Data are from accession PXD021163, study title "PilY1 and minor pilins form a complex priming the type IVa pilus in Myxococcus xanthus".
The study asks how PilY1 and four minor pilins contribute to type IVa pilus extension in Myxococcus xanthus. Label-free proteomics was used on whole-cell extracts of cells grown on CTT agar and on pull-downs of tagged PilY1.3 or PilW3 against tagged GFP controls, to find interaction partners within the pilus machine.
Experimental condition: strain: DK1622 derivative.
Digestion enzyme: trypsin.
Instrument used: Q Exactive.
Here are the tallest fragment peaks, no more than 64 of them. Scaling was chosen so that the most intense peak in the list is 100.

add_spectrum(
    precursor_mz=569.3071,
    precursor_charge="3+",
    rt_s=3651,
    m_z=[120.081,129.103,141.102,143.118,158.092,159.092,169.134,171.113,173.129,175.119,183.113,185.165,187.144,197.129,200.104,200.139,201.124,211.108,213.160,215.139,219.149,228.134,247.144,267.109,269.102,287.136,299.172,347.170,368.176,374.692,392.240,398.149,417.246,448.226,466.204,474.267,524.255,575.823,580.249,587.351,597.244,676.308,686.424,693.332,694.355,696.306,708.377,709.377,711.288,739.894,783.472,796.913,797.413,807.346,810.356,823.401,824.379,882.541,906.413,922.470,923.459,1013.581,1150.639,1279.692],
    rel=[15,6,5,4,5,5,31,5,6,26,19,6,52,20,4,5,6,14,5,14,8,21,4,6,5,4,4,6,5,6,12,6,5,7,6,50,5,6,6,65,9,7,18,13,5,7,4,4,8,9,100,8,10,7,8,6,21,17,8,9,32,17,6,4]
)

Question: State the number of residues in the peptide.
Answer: Number of residues: 15.

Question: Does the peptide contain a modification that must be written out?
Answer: No modification to report.

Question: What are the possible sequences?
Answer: LNAQEHMVPVLGLER 99%

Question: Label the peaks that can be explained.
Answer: int(LG-CO) at 143.118; y1-NH3 at 158.092; int(VP-CO) at 169.134; int(LG) at 171.113; y1 at 175.119; int(VL-CO) at 185.165; int(VP) at 197.129; int(AQ) at 200.104; a2 at 200.139; b2-NH3 at 211.108; int(VL) at 213.160; b2 at 228.134; int(EH) at 267.109; y2-NH3 at 287.136; b3 at 299.172; b6^2 at 347.170; int(HMV) at 368.176; y7^2 at 392.240; int(EHM) at 398.149; y3 at 417.246; int(AQEH) at 466.204; y4 at 474.267; y10^2 at 575.823; y5 at 587.351; b6-NH3 at 676.308; y6 at 686.424; b6 at 693.332; y13^2 at 739.894; y7 at 783.472; y14^2 at 796.913; y14^2 13C at 797.413; b7-NH3 at 807.346; b7 at 824.379; y8 at 882.541; b8-NH3 at 906.413; y9 at 1013.581; y10 at 1150.639; y11 at 1279.692

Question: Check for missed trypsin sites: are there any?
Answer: No missed sites.

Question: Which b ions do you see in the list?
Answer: b2, b3, b6 and b7.

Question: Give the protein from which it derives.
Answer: M18 family aminopeptidase (MXAN_2382, Q1D9S1), residues 185 to 199.